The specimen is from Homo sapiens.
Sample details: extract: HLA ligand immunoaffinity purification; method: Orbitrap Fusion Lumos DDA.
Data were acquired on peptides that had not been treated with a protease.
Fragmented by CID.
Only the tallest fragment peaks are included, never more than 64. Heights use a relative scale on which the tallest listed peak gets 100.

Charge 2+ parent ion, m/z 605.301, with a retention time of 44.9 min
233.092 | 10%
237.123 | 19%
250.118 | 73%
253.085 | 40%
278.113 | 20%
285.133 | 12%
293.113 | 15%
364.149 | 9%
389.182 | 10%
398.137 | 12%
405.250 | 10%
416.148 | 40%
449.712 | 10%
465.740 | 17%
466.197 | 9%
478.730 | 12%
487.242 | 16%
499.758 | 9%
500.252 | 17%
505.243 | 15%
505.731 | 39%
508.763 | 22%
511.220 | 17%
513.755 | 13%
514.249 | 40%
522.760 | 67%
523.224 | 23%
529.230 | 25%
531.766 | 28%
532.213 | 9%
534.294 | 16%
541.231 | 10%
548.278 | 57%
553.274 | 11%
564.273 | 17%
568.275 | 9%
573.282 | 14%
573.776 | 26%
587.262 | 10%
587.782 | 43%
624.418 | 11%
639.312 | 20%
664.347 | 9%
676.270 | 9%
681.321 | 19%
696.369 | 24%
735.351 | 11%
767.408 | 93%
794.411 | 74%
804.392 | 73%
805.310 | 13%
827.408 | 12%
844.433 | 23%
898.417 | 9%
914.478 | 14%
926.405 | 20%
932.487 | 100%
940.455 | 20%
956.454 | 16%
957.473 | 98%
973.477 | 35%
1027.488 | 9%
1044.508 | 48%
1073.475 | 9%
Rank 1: NYKKFYEAF
Confidence: secure, 99%
Chemical formula: C60H80N12O15
Explained intensity: 45%
Backbone bonds with an ion: 7 of 8
Taxon: Homo sapiens
Order not shown by the fragments: K4-F5
Marked peaks: 237.123 -> y2, 529.230 -> y4, 804.392 -> y6, 932.487 -> y7, 548.278 -> y8^2, 278.113 -> b2, 844.433 -> b6, 973.477 -> b7, 487.242 -> b7^2, 1044.508 -> b8, 522.760 -> b8^2, 511.220 -> y4-H2O, 914.478 -> y7-H2O, 389.182 -> b3-NH3, 664.347 -> b5-NH3, 827.408 -> b6-NH3, 956.454 -> b7-NH3, 478.730 -> b7-NH3^2, 1027.488 -> b8-NH3, 513.755 -> b8-H2O^2, 514.249 -> b8-NH3^2, 250.118 -> a2, 293.113 -> internal YE, 364.149 -> internal YEA, 568.275 -> internal KFYE
Looks chimeric with: HFIAEHYM[+15.9949]F [z=2] - 285.133 -> b2, 735.351 -> b6, 898.417 -> b7, 926.405 -> y7, 1073.475 -> y8